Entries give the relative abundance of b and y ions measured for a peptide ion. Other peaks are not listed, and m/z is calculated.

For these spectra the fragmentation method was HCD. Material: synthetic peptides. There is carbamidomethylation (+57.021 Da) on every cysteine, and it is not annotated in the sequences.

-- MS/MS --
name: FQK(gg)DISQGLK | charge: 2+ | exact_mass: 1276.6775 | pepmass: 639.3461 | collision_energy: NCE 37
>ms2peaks
760.420 (1000) [y7], 532.309 (950) [y5], 1002.558 (750) [y8],
645.393 (550) [y6], 147.113 (490) [y1], 317.218 (390) [y3],
276.134 (360) [b2], 445.277 (230) [y4], 518.272 (180) [b3],
260.197 (120) [y2], 633.299 (60) [b4]

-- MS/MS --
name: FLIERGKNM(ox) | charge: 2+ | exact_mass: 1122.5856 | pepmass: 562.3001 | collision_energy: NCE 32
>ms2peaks
863.440 (1000) [y7], 261.160 (540) [b2], 488.766 (410) [y8(2+)],
750.356 (400) [y6], 844.504 (400) [b7], 166.053 (290) [y1],
432.224 (280) [y7(2+)], 280.096 (210) [y2], 976.524 (210) [y8],
958.547 (200) [b8], 479.777 (180) [b8(2+)], 621.314 (110) [y5],
659.388 (70) [b5], 465.213 (60) [y4], 716.409 (60) [b6],
374.244 (30) [b3], 422.756 (20) [b7(2+)], 311.160 (10) [y5(2+)],
408.191 (10) [y3], 503.286 (10) [b4]

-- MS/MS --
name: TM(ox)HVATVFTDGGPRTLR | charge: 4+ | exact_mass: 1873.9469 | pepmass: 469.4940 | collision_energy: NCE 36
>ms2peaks
378.727 (1000) [y7(2+)], 560.299 (930) [y10(2+)], 486.765 (610) [y9(2+)],
436.241 (220) [y8(2+)], 175.119 (210) [y1], 386.149 (160) [b3],
485.218 (160) [b4], 609.833 (130) [y11(2+)], 660.357 (70) [y12(2+)],
657.302 (60) [b6], 556.255 (50) [b5], 278.631 (40) [b5(2+)]

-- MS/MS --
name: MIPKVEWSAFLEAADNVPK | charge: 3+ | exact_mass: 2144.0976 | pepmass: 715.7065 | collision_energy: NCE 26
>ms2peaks
843.421 (1000) [y8], 244.166 (770) [y2], 714.378 (770) [y7],
951.477 (630) [b17(2+)], 950.994 (490) [y17(2+)], 643.341 (480) [y6],
1042.539 (420) [b9], 245.132 (400) [b2], 956.505 (400) [y9],
716.371 (330) [b12(2+)], 1189.607 (330) [b10], 595.307 (260) [b10(2+)],
572.304 (220) [y5], 478.756 (140) [y9(2+)], 651.849 (140) [b11(2+)],
1103.573 (140) [y10], 521.773 (120) [b9(2+)], 457.277 (80) [y4],
751.889 (80) [b13(2+)], 552.290 (70) [y10(2+)], 147.113 (60) [y1],
343.234 (50) [y3], 486.255 (50) [b8(2+)], 902.467 (50) [y16(2+)],
971.502 (50) [b8], 569.348 (40) [b5], 698.391 (40) [b6],
884.470 (40) [b7], 901.943 (40) [b16(2+)], 844.921 (30) [b15(2+)],
1174.610 (30) [y11], 1302.692 (30) [b11], 787.408 (10) [b14(2+)]

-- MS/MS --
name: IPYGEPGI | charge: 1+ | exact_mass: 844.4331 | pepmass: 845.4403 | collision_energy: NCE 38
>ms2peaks
286.176 (1000) [y3], 211.144 (350) [b2], 431.229 (290) [b4],
189.123 (170) [y2], 560.271 (130) [b5], 374.207 (60) [b3],
732.356 (40) [y7], 132.102 (20) [y1], 714.346 (20) [b7]

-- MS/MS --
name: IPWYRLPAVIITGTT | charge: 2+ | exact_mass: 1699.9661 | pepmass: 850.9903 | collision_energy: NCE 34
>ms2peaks
1096.630 (1000) [b9], 548.819 (900) [b9(2+)], 1209.714 (810) [b10],
492.266 (560) [y5], 605.350 (360) [y6], 221.113 (230) [y2],
499.285 (230) [b8(2+)], 1322.798 (230) [b11], 716.388 (180) [b5],
997.562 (180) [b8], 211.144 (130) [b2], 120.066 (120) [y1],
379.182 (90) [y4], 829.472 (90) [b6], 1480.867 (70) [b13],
1490.837 (60) [y13], 397.223 (50) [b3], 1423.846 (50) [b12],
1304.757 (40) [y12], 278.135 (30) [y3], 661.903 (30) [b11(2+)],
712.427 (30) [b12(2+)], 1141.694 (30) [y11], 1587.889 (30) [y14],
463.766 (20) [b7(2+)], 560.287 (10) [b4]

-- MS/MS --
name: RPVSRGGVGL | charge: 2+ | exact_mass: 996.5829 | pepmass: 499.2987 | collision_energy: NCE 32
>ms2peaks
841.489 (1000) [y9], 189.123 (280) [y2], 421.248 (140) [y9(2+)],
433.751 (130) [b9(2+)], 744.436 (100) [y8], 132.102 (90) [y1],
645.368 (80) [y7], 298.685 (70) [b5(2+)], 355.706 (30) [b7(2+)],
405.241 (30) [b8(2+)], 254.161 (20) [b2], 288.192 (20) [y3],
327.196 (20) [b6(2+)], 353.230 (20) [b3], 440.262 (20) [b4],
653.384 (20) [b6], 710.406 (20) [b7], 558.336 (10) [y6]

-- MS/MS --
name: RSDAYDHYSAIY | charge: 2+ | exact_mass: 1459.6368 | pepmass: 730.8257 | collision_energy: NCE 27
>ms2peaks
583.747 (1000) [b10(2+)], 548.228 (480) [b9(2+)], 640.289 (400) [b11(2+)],
504.712 (260) [b8(2+)], 423.180 (210) [b7(2+)], 845.354 (130) [b7],
708.295 (120) [b6], 1008.417 (60) [b8], 295.165 (50) [y2],
1166.486 (50) [b10], 359.167 (40) [b3], 182.081 (20) [y1],
593.268 (20) [b5], 753.357 (20) [y6], 1095.449 (20) [b9]